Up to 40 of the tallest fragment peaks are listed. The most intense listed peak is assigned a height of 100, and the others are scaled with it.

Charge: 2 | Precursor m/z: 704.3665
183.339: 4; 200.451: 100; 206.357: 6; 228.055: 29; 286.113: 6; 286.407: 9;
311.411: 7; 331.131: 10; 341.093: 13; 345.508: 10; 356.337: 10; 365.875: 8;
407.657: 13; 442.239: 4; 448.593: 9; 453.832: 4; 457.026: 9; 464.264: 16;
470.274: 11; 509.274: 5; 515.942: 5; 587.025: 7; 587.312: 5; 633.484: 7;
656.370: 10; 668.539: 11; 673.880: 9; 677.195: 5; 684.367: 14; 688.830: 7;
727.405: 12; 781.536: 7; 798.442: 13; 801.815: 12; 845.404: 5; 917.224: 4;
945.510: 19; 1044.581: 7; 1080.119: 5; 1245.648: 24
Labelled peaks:
y4: 442.239
y11 2+: 587.312
y6: 656.370
y7: 727.405
y8: 798.442
y9: 945.510
y10: 1044.581
Sequence: AYEVFAATITHGK, 99%
Formula: C65H98N16O19
Mass error: -0.7 ppm
Explained intensity: 15%
Bond coverage: 7 of 12
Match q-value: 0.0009
Observed mass: 1406.718 Da

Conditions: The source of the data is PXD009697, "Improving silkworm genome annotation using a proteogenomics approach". This sample is of Bombyx mori origin. For digestion, trypsin was used. Which instrument? LTQ Orbitrap.